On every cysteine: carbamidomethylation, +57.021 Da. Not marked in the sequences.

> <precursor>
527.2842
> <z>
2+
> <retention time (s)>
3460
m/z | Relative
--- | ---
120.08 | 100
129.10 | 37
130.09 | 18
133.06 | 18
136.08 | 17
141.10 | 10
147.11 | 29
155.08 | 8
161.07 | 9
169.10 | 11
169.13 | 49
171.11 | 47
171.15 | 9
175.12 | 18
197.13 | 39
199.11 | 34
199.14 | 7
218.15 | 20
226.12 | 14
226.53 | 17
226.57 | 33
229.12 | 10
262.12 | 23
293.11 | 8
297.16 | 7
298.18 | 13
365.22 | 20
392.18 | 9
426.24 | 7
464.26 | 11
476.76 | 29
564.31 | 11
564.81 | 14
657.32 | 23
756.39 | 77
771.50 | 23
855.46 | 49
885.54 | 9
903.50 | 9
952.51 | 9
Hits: {"TPVVEYFAK": "secure"}
Modified residues: none; Chemical formula: C51H76N10O14; Calculated monoisotopic mass: 1052.5542 Da; Explained intensity: 72%; Bonds covered: 7 of 8; Neutral mass: 1052.554 Da; Specificity: one end was not made by the enzyme
Peak annotations: imm F 120.08; y1-H2O 129.10; y1-NH3 130.09; imm Y 136.08; y1 147.11; internal-PV-CO 169.13; a2 171.11; internal-VV-CO 171.15; internal-PV 197.13; b2 199.11; internal-VV 199.14; y2 218.15; internal-VE 229.12; internal-EY 293.11; b3 298.18; y3 365.22; internal-VEY 392.18; y8 2+ 476.76; y5 657.32; y6 756.39; y7 855.46; y8 952.51

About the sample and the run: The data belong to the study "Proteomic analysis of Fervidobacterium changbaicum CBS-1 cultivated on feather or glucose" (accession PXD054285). Taxon: Fervidobacterium changbaicum. The sample: strain: CBS-1; genome: CP026721. For digestion, trypsin was used. For these measurements the instrument was Orbitrap Exploris 480.